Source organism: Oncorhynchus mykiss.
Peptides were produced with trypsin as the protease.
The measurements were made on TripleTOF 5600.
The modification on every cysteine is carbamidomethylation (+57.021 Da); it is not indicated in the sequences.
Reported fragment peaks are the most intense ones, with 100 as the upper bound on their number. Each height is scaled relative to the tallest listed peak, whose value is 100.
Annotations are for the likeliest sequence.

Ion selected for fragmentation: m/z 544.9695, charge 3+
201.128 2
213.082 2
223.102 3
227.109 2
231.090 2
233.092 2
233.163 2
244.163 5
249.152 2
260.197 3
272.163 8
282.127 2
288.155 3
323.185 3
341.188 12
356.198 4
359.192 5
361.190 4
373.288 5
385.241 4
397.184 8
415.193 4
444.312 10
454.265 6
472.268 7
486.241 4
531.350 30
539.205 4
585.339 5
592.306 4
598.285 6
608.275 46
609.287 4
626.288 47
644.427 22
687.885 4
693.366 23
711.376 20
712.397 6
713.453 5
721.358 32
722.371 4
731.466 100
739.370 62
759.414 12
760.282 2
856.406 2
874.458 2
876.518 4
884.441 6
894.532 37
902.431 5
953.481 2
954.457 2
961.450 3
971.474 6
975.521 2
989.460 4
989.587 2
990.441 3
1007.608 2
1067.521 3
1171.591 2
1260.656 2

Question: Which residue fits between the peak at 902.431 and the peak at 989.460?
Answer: The gap is 87.029, which matches serine (S), residue mass 87.032.

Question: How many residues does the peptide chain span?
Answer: 14 residues.

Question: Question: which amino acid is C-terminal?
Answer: It is lysine (K).

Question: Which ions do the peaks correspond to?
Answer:
y2 +LK: 260.197
y3 +L: 373.288
y4 +A: 444.312
y5 +S: 531.350
y6 +L: 644.427
y7 +S: 731.466
y8 +Y: 894.532
y9 +I: 1007.608
b3 +EER: 415.193
b5 +PN: 626.288
b6 +I: 739.370
b7 +Y: 902.431
b8 +S: 989.460
y7-H2O: 713.453
y8-H2O: 876.518
y9-H2O: 989.587
b3-H2O: 397.184
b5-H2O: 608.275
b6-H2O: 721.358
b6-H2O++: 361.190
b7-H2O: 884.441
b8-H2O: 971.474
b8-H2O++: 486.241
b10-H2O: 1171.591
a6: 711.376
int SLS: 288.155
int SLSA: 359.192
int LSAL: 385.241

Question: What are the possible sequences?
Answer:
#1 EERPNIYSLSALLK - 99%

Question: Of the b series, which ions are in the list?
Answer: b3, b5, b6, b7 and b8.

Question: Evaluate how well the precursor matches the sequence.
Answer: The deviation from the calculated m/z of 544.9700 is -1.0 ppm.